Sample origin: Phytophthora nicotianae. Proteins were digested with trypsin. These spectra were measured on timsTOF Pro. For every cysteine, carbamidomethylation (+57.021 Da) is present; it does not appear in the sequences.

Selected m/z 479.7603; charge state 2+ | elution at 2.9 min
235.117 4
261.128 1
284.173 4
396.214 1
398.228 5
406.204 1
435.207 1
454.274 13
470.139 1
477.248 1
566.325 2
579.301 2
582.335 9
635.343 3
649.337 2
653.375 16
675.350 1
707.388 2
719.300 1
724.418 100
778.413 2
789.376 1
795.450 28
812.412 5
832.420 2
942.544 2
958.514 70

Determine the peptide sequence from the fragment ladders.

The precursor sits at m/z 479.7603 with charge 2+, so the neutral mass is 957.506 Da.

y series | from C-terminus | start H2O + H+ (19.018):
y2 284.173: +265.155 = tentatively H + K, order unknown
y4 454.274: +170.101 = tentatively A + V, or G + L/I, order unknown
y5 582.335: +128.061 = Q
y6 653.375: +71.040 = A
y7 724.418: +71.043 = A
y8 795.450: +71.032 = A
How far from the last y ion to MH+? 163.06 = Y

b ions, from the N-terminus, starting at a proton (1.007):
b? 675.350: +674.343 = residues not identified by this step
b? 812.412: +137.062 = H
Last b ion to MH+ minus water: 128.09 = K

Combined: YAAAQ<gap 170.101>HK. These steps give only the mass of each gap.

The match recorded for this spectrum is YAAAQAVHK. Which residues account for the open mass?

Gap 170.101 -> AV (170.106)
Total: 957.503 Da calculated, 957.506 Da from the precursor.

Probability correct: 0.99
Fragment matches:
| m/z | ion |
|---|---|
| 284.173 | y2 |
| 454.274 | y4 |
| 582.335 | y5 |
| 653.375 | y6 |
| 724.418 | y7 |
| 795.450 | y8 |
| 398.228 | y8++ |
| 675.350 | b7 |
| 812.412 | b8 |
| 707.388 | y7-NH3 |
| 778.413 | y8-NH3 |
| 958.514 | prec |